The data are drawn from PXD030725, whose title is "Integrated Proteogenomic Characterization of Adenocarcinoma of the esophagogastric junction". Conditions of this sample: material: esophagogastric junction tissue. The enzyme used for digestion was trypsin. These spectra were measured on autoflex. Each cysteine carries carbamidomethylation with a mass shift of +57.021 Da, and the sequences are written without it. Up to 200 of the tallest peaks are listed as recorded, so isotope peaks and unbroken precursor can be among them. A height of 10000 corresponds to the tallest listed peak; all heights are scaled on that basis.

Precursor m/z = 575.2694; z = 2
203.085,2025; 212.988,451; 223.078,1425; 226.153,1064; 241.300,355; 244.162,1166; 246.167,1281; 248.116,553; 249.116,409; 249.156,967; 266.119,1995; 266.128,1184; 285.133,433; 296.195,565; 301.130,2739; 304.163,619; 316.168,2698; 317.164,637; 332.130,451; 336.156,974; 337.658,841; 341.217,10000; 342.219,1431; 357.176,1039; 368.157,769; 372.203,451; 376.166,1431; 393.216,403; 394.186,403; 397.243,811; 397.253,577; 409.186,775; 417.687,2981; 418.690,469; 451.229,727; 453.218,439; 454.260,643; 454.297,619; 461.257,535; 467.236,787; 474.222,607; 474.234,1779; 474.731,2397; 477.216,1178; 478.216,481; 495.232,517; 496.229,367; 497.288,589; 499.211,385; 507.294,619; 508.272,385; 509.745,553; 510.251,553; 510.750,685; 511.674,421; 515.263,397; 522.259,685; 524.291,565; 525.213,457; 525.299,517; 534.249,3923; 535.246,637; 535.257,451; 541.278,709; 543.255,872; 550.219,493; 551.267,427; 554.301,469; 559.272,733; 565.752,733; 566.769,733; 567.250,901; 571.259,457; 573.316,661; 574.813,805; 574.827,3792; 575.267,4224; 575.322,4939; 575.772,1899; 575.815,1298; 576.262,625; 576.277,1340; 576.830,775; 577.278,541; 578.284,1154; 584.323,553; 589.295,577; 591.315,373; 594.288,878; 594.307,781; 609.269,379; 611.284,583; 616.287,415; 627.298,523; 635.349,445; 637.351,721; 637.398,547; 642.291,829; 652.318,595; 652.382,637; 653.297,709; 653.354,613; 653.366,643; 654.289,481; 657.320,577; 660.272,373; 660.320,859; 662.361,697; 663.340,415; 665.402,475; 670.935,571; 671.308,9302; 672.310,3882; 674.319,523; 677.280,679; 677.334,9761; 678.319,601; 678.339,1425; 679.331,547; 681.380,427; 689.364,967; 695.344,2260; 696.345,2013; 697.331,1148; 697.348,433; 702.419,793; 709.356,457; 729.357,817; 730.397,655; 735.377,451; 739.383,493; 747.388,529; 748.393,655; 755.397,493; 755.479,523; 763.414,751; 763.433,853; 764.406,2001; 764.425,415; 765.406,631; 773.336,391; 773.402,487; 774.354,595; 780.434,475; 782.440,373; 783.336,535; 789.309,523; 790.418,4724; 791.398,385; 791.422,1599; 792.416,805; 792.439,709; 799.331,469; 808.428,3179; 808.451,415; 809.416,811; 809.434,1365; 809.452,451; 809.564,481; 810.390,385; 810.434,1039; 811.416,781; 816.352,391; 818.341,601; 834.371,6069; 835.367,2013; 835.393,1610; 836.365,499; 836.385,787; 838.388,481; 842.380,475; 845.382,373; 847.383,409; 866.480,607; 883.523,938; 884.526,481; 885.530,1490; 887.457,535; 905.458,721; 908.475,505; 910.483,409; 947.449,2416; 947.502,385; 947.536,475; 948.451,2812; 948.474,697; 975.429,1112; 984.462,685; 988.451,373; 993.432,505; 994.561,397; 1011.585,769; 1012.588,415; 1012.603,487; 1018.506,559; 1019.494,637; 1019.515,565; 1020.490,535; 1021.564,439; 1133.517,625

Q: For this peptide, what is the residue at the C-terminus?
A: R (arginine).

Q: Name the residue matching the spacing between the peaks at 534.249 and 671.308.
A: That is a gap of 137.059, so it matches histidine (H) (residue mass 137.059).

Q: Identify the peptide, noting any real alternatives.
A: MALYHTEER
Certainty: very high

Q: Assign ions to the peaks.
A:
671.308	y5+
834.371	y6+
575.267	precursor++
534.249	y4+
672.310	y5+ iso1
417.687	y6++
948.451	y7+ iso1
316.168	b3+
947.449	y7+
203.085	b2+
835.367	y6+ iso1
575.772	precursor++ iso1
474.234	y7++
576.277	precursor++ iso2
975.429	b8+
336.156	y5++
368.157	internal HTE
566.769	precursor-NH3++
653.297	y5-H2O+
510.750	y8++ iso2
304.163	y2+
1019.515	y8+ iso1
1018.506	y8+
509.745	y8++
510.251	y8++ iso1
836.365	y6+ iso2
654.289	y5-NH3+
535.257	y4+ iso1
616.287	b5+
515.263	internal LYHT
816.352	y6-H2O+